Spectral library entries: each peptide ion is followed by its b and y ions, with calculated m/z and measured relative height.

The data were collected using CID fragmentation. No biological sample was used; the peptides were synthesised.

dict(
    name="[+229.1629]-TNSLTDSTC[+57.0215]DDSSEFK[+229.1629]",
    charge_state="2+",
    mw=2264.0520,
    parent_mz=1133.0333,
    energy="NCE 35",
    msms=[(861.452, 100, "b6"), (1404.615, 77, "y10"), (826.451, 74, "y5"), (1439.616, 43, "b11"), (941.478, 34, "y6"), (1324.589, 32, "b10"), (523.344, 20, "y2"), (746.425, 12, "b5"), (1056.505, 11, "y7"), (1519.642, 11, "y11"), (532.293, 9, "b3"), (645.377, 9, "b4"), (1620.690, 9, "y12"), (376.276, 7, "y1"), (948.484, 7, "b7"), (1049.531, 7, "b8"), (1216.535, 7, "y8"), (739.419, 6, "y4"), (1742.722, 6, "b14"), (1317.583, 5, "y9"), (1889.791, 5, "b15"), (652.387, 4, "y3"), (1820.806, 4, "y14"), (1209.562, 3, "b9"), (1934.849, 3, "y15"), (445.261, 2, "b2"), (702.811, 2, "y10(2+)"), (1526.648, 2, "b12"), (1733.774, 2, "y13"), (1613.680, 1, "b13")]
)

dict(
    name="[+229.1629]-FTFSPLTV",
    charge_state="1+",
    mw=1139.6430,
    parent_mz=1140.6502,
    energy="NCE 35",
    msms=[(712.387, 100, "b4"), (1023.571, 69, "b7"), (922.524, 46, "b6"), (625.355, 31, "b3"), (478.286, 16, "b2"), (377.239, 7, "b1"), (809.440, 3, "b5"), (429.271, 2, "y4"), (516.303, 1, "y5")]
)

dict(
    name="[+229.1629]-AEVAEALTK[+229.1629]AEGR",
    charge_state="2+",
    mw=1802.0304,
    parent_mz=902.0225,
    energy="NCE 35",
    msms=[(1074.647, 100, "y8"), (729.398, 95, "b5"), (1274.727, 89, "y10"), (430.250, 84, "b2"), (1571.905, 79, "b11"), (814.967, 68, "b12(2+)"), (1373.795, 68, "y11"), (529.318, 63, "b3"), (1203.689, 58, "y9"), (600.355, 53, "b4"), (800.435, 53, "b6"), (687.401, 47, "y11(2+)"), (789.478, 42, "y5"), (890.526, 42, "y6"), (1628.926, 42, "b12"), (786.456, 32, "b11(2+)"), (537.827, 26, "y8(2+)"), (913.519, 26, "b7"), (1003.610, 26, "y7"), (1502.838, 26, "y12"), (301.207, 21, "b1"), (721.935, 21, "b10(2+)"), (1371.825, 21, "b9"), (1442.862, 21, "b10"), (432.220, 16, "y4"), (686.416, 16, "b9(2+)"), (1014.567, 16, "b8"), (602.348, 11, "y9(2+)"), (637.867, 11, "y10(2+)"), (751.922, 11, "y12(2+)")]
)

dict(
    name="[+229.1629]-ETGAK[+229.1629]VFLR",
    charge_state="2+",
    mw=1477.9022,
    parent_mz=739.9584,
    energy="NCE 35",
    msms=[(560.856, 100, "y8(2+)"), (652.903, 89, "b8(2+)"), (596.361, 53, "b7(2+)"), (1120.704, 52, "y8"), (1304.798, 44, "b8"), (359.213, 30, "b1"), (1019.656, 26, "y7"), (1191.714, 19, "b7"), (945.577, 18, "b5"), (522.826, 16, "b6(2+)"), (534.340, 14, "y4"), (473.292, 13, "b5(2+)"), (460.260, 12, "b2"), (510.332, 12, "y7(2+)"), (891.598, 12, "y5"), (1044.645, 11, "b6"), (962.635, 10, "y6"), (517.282, 8, "b3"), (588.319, 8, "b4"), (435.271, 7, "y3"), (288.203, 4, "y2"), (446.303, 3, "y5(2+)")]
)

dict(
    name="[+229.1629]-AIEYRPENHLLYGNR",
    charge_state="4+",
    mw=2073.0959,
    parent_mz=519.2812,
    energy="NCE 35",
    msms=[(670.351, 100, "b9(2+)"), (622.331, 58, "y5"), (447.237, 57, "b9(3+)"), (484.931, 53, "b10(3+)"), (511.264, 37, "y12(3+)"), (509.247, 33, "y4"), (601.822, 31, "b8(2+)"), (543.334, 20, "b3"), (544.801, 12, "b7(2+)"), (480.279, 11, "b6(2+)"), (726.893, 8, "b10(2+)"), (346.183, 7, "y3"), (493.762, 7, "y8(2+)"), (735.415, 6, "y6"), (576.981, 5, "b12(3+)"), (431.753, 4, "b5(2+)"), (414.291, 3, "b2"), (368.211, 2, "y6(2+)"), (522.626, 2, "b11(3+)"), (591.973, 2, "y14(3+)"), (606.810, 2, "y10(2+)"), (634.002, 2, "b14(3+)"), (783.435, 2, "b11(2+)"), (436.741, 1, "y7(2+)"), (456.909, 1, "y11(3+)"), (595.988, 1, "b13(3+)")]
)

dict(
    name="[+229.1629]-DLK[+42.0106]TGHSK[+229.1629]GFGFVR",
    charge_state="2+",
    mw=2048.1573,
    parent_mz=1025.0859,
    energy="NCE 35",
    msms=[(852.991, 100, "y13(2+)"), (938.030, 17, "b13(2+)"), (1421.785, 17, "y11"), (1320.737, 15, "y10"), (1126.657, 14, "y8"), (628.387, 13, "b3"), (923.515, 11, "b6"), (682.367, 10, "y6"), (345.197, 9, "b1"), (786.456, 8, "b5"), (888.496, 8, "b12(2+)"), (1704.975, 8, "y13"), (1875.053, 8, "b13"), (711.396, 7, "y11(2+)"), (729.434, 6, "b4"), (1039.625, 6, "y7"), (1263.716, 6, "y9"), (1591.891, 6, "y12"), (796.449, 5, "y12(2+)"), (458.281, 4, "b2"), (814.962, 4, "b11(2+)"), (1010.547, 4, "b7"), (1367.805, 4, "b8"), (478.277, 3, "y4"), (684.406, 3, "b8(2+)"), (625.346, 2, "y5"), (632.362, 2, "y9(2+)"), (660.872, 2, "y10(2+)"), (712.917, 2, "b9(2+)"), (1424.826, 2, "b9"), (1571.895, 2, "b10"), (1775.984, 2, "b12")]
)

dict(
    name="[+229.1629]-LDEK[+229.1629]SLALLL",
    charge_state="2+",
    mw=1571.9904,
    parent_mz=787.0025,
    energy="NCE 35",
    msms=[(664.913, 100, "b8(2+)"), (721.455, 78, "b9(2+)"), (608.371, 39, "b7(2+)"), (572.853, 12, "b6(2+)"), (458.281, 7, "b2"), (1115.724, 6, "y8"), (1328.819, 6, "b8"), (587.324, 5, "b3"), (516.310, 3, "b5(2+)"), (558.365, 3, "y8(2+)"), (343.254, 2, "b1"), (542.391, 2, "y5"), (615.879, 2, "y9(2+)"), (986.681, 2, "y7"), (1230.751, 2, "y9"), (629.423, 1, "y6"), (1144.698, 1, "b6"), (1215.735, 1, "b7")]
)

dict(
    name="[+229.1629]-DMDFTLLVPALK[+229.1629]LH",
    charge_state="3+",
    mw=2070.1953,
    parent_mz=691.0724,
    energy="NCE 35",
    msms=[(907.593, 100, "y6"), (454.300, 54, "y6(2+)"), (952.465, 35, "b6"), (958.570, 31, "b13(2+)"), (1065.549, 22, "b7"), (1164.617, 19, "b8"), (902.028, 17, "b12(2+)"), (839.381, 12, "b5"), (626.419, 11, "y3"), (503.834, 7, "y7(2+)"), (591.265, 5, "b3"), (739.503, 5, "y4"), (1006.661, 5, "y7"), (269.161, 4, "y2"), (560.376, 4, "y8(2+)"), (667.442, 4, "y10(2+)"), (405.774, 3, "y5(2+)"), (616.918, 3, "y9(2+)"), (740.976, 3, "y11(2+)"), (810.540, 3, "y5"), (345.197, 2, "b1"), (738.333, 2, "b4"), (1119.745, 2, "y8"), (864.010, 1, "y13(2+)")]
)

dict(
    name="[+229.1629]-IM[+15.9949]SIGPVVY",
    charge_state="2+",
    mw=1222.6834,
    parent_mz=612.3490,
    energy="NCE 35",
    msms=[(943.548, 100, "b7"), (690.406, 58, "b4"), (534.292, 42, "y5"), (281.150, 33, "y2"), (490.290, 17, "b2"), (747.427, 17, "b5"), (477.271, 8, "y4"), (577.322, 8, "b3"), (647.376, 8, "y6"), (1042.617, 8, "b8")]
)

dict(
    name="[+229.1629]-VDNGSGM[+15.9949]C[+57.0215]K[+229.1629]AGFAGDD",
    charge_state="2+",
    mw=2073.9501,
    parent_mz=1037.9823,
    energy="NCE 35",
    msms=[(971.464, 100, "b15(2+)"), (444.266, 50, "b2"), (747.876, 20, "b10(2+)"), (849.921, 20, "b12(2+)"), (885.439, 20, "b13(2+)"), (1631.699, 20, "y14"), (702.362, 10, "b5"), (776.387, 10, "b11(2+)")]
)

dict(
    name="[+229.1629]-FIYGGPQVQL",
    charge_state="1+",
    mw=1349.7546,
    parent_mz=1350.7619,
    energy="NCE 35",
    msms=[(1091.609, 100, "b8"), (1219.667, 82, "b9"), (992.540, 62, "b7"), (767.429, 36, "b5"), (653.386, 29, "b3"), (710.407, 24, "b4"), (490.323, 15, "b2"), (861.446, 7, "y8"), (974.531, 6, "y9"), (584.340, 3, "y5"), (377.239, 2, "b1"), (698.383, 2, "y7"), (864.482, 2, "b6"), (641.362, 1, "y6")]
)

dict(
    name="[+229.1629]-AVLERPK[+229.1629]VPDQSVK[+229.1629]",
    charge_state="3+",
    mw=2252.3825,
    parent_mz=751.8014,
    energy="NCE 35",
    msms=[(782.485, 100, "b10(2+)"), (690.435, 59, "y4"), (676.445, 23, "b8(2+)"), (728.450, 15, "y9(2+)"), (902.514, 15, "y6"), (927.564, 14, "y12(2+)"), (376.276, 13, "y1"), (806.501, 12, "y10(2+)"), (626.911, 11, "b7(2+)"), (939.564, 11, "b13(2+)"), (977.099, 11, "y13(2+)"), (642.402, 10, "b4"), (890.030, 9, "b12(2+)"), (400.276, 8, "b2"), (846.514, 7, "b11(2+)"), (301.207, 6, "b1"), (724.971, 6, "b9(2+)"), (798.503, 6, "b5"), (475.344, 5, "y2"), (513.360, 5, "b3"), (562.376, 5, "y3"), (871.022, 4, "y11(2+)"), (1351.883, 4, "b8"), (1563.962, 4, "b10"), (1455.894, 3, "y9"), (679.924, 2, "y8(2+)"), (805.462, 2, "y5"), (1001.583, 2, "y7"), (399.755, 1, "b5(2+)"), (451.761, 1, "y6(2+)")]
)

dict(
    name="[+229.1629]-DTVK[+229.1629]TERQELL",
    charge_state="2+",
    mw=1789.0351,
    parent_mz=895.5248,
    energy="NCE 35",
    msms=[(773.435, 100, "b9(2+)"), (723.430, 92, "y10(2+)"), (829.978, 66, "b10(2+)"), (658.388, 28, "y5"), (1132.661, 22, "b6"), (644.885, 19, "b7(2+)"), (623.372, 18, "y8(2+)"), (345.197, 14, "b1"), (708.914, 14, "b8(2+)"), (1445.853, 14, "y10"), (1245.736, 9, "y8"), (787.431, 8, "y6"), (566.834, 7, "b6(2+)"), (545.313, 6, "b3"), (902.571, 6, "b4"), (672.906, 5, "y9(2+)"), (1288.763, 5, "b7"), (446.245, 4, "b2"), (888.479, 4, "y7"), (1003.619, 4, "b5"), (1344.805, 4, "y9"), (502.287, 1, "y4")]
)

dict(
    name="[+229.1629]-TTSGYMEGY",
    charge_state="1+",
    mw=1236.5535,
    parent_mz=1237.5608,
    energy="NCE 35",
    msms=[(999.465, 100, "b7"), (1056.487, 47, "b8"), (739.382, 46, "b5"), (870.423, 40, "b6"), (576.319, 12, "b4"), (519.298, 8, "b3"), (432.266, 4, "b2"), (907.350, 2, "y8")]
)